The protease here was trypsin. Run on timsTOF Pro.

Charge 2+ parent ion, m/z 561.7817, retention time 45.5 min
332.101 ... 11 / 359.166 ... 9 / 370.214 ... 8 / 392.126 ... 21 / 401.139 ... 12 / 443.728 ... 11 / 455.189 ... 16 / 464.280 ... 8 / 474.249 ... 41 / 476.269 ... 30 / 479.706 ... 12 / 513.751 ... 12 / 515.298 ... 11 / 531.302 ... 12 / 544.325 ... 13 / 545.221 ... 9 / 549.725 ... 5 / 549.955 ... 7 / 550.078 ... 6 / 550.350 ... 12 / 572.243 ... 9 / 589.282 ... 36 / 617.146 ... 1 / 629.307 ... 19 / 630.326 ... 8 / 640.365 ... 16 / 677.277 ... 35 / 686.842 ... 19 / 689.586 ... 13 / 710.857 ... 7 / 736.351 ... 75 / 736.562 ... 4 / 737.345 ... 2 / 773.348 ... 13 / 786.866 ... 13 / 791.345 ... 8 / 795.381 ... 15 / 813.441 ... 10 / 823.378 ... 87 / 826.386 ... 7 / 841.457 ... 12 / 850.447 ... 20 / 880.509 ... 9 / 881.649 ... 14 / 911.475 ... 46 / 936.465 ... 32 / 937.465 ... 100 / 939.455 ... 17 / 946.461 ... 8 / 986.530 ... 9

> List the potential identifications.
SVISFDPTEK
Certainty: 0.99
Also possible: n/a

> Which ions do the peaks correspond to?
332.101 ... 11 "unknown" / 359.166 ... 9 "unknown" / 370.214 ... 8 "unknown" / 392.126 ... 21 "unknown" / 401.139 ... 12 "unknown" / 443.728 ... 11 "unknown" / 455.189 ... 16 "unknown" / 464.280 ... 8 "unknown" / 474.249 ... 41 "y4" / 476.269 ... 30 "unknown" / 479.706 ... 12 "unknown" / 513.751 ... 12 "unknown" / 515.298 ... 11 "unknown" / 531.302 ... 12 "unknown" / 544.325 ... 13 "unknown" / 545.221 ... 9 "unknown" / 549.725 ... 5 "unknown" / 549.955 ... 7 "unknown" / 550.078 ... 6 "unknown" / 550.350 ... 12 "unknown" / 572.243 ... 9 "unknown" / 589.282 ... 36 "y5" / 617.146 ... 1 "unknown" / 629.307 ... 19 "unknown" / 630.326 ... 8 "unknown" / 640.365 ... 16 "unknown" / 677.277 ... 35 "unknown" / 686.842 ... 19 "unknown" / 689.586 ... 13 "unknown" / 710.857 ... 7 "unknown" / 736.351 ... 75 "y6" / 736.562 ... 4 "unknown" / 737.345 ... 2 "unknown" / 773.348 ... 13 "unknown" / 786.866 ... 13 "unknown" / 791.345 ... 8 "unknown" / 795.381 ... 15 "unknown" / 813.441 ... 10 "unknown" / 823.378 ... 87 "y7" / 826.386 ... 7 "unknown" / 841.457 ... 12 "unknown" / 850.447 ... 20 "unknown" / 880.509 ... 9 "unknown" / 881.649 ... 14 "unknown" / 911.475 ... 46 "unknown" / 936.465 ... 32 "y8" / 937.465 ... 100 "unknown" / 939.455 ... 17 "unknown" / 946.461 ... 8 "unknown" / 986.530 ... 9 "unknown"

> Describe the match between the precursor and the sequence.
Expected m/z 561.7875; deviation -10.3 ppm.

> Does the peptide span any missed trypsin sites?
None were missed.

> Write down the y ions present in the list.
y4, y5, y6, y7 and y8.